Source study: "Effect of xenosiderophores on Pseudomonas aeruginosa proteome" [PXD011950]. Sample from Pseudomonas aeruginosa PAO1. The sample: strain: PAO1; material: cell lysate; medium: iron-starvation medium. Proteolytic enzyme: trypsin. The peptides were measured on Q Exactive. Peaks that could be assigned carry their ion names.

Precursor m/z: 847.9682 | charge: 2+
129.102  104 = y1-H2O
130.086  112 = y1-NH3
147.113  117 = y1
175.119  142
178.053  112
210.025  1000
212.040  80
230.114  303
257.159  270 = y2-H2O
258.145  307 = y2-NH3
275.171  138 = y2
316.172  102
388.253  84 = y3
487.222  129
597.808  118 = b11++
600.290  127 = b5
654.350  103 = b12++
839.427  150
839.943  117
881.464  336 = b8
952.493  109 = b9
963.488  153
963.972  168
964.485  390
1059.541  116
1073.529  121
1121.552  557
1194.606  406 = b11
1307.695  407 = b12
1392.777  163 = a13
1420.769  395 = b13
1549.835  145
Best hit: (pyro)-QQFGRPLAANQLIQK
ID confidence: 0.99
Molecular formula: C76H123N23O21
Monoisotopic mass: 1693.9264 Da
Precursor mass error: -2.7 ppm
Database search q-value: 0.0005
Protein match: glutaryl-CoA dehydrogenase (ETF) (gcdH, Q9I671)
Location: 278-292
Precursor neutral mass: 1693.922 Da